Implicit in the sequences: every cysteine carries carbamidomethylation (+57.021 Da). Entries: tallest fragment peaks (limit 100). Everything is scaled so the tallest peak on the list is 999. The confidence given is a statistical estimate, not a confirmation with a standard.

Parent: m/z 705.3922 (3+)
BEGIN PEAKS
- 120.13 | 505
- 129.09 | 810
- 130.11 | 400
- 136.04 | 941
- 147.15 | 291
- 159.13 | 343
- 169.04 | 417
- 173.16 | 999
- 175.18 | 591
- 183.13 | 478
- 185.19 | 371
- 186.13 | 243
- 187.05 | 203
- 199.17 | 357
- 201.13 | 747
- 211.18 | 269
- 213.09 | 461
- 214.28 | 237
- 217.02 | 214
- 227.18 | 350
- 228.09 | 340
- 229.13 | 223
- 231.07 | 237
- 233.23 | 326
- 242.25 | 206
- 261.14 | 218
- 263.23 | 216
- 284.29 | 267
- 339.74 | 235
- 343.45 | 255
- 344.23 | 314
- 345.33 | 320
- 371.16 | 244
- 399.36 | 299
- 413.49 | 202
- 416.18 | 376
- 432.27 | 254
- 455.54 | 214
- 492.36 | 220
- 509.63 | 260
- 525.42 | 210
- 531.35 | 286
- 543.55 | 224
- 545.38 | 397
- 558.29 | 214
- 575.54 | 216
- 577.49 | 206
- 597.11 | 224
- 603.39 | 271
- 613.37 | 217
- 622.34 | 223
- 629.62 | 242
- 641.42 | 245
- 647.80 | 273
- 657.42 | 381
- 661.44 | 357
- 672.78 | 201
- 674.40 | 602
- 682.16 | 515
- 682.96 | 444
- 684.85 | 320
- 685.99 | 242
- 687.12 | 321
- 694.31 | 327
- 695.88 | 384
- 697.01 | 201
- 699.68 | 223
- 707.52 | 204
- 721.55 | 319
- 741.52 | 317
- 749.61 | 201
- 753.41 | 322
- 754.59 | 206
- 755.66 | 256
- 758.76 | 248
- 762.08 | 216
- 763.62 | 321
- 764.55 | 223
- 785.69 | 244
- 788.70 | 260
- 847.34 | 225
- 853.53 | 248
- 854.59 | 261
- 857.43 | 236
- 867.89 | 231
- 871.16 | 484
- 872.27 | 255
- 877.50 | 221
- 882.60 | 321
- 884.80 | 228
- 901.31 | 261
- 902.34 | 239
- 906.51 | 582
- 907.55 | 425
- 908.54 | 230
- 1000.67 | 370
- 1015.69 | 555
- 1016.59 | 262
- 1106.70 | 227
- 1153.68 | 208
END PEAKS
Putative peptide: KLNMGILTEVNNIEELKR
Confidence in the match: firm
Mods: none
Share of listed intensity explained: 16%
Bond coverage: 9 of 17
Measured neutral mass: 2113.155 Da
Peak assignments: 674.40: y5 | 175.18: y1 | 906.51: b16²⁺ | 1015.69: y8 | 545.38: y4 | 657.42: b6 | 1000.67: b9 | 399.36: y3-NH3 | 1016.59: y8 M+1 | 853.53: b8-H2O | 785.69: b14²⁺ | 699.68: precursor-H2O³⁺ | 622.34: y10²⁺ | 242.25: b2

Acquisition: Source species: Buchnera aphidicola str. APS (Acyrthosiphon pisum). Tests a procedure to isolate flagellum basal body complexes from the membrane of the aphid endosymbiont Buchnera aphidicola. Samples were taken at five successive purification steps (lysate, pH 10, first spin, third spin, final pellet) and analysed by proteomics to follow the enrichment of flagellum-related proteins. Proteins were digested with trypsin. What were the spectra measured on? Orbitrap Fusion. The fragment scans are low resolution (about ±0.5 m/z).